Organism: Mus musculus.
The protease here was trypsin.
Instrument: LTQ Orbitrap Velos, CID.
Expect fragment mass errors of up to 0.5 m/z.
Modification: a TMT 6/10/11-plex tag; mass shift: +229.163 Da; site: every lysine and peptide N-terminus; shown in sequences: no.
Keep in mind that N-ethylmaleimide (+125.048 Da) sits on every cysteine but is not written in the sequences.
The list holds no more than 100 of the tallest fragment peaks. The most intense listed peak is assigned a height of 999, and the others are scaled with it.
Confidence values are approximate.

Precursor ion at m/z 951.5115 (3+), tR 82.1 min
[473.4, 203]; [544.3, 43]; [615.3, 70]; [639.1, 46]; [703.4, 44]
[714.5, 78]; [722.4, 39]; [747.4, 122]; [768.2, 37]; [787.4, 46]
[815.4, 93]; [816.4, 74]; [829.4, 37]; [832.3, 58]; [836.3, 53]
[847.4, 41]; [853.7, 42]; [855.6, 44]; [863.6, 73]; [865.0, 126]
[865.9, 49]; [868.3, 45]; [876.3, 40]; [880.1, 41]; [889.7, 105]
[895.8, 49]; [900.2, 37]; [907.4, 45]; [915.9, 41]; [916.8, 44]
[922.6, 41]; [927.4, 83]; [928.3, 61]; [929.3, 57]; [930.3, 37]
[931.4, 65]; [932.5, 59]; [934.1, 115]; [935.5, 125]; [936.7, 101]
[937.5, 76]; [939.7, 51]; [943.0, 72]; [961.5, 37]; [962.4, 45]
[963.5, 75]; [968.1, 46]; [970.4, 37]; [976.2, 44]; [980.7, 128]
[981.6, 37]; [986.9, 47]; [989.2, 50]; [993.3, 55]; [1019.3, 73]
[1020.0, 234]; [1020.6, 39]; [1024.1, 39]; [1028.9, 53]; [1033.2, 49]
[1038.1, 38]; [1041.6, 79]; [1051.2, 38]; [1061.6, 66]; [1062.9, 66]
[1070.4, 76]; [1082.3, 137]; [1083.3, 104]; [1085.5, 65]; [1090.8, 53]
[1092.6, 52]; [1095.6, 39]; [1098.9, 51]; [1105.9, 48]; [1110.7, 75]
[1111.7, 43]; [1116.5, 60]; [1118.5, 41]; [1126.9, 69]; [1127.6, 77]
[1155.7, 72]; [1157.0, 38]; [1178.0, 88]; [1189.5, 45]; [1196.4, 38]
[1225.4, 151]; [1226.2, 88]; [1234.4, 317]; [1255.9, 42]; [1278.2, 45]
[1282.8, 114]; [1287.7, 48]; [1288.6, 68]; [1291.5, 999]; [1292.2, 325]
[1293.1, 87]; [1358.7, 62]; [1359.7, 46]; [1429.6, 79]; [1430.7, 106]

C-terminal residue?
Residue: arginine (R).

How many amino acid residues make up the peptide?
Its length is 23 residues.

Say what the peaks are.
714.5	y6
815.4	y7
889.7	b14^2
1020.0	b16^2
1178.0	b19^2
1225.4	b20-H2O^2
1234.4	b20^2
1291.5	b21^2
1430.7	y12-NH3

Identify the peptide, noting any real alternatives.
GAHLLVIQSQEEQDFITNTLNPR
Probability correct: 0.99

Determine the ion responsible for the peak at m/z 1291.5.
Peak m/z 1291.5 -> b21^2: the first 21 residues (GAHLLVIQSQEEQDFITNTLN), charge 2+.

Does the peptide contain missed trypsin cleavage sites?
Missed sites: 0.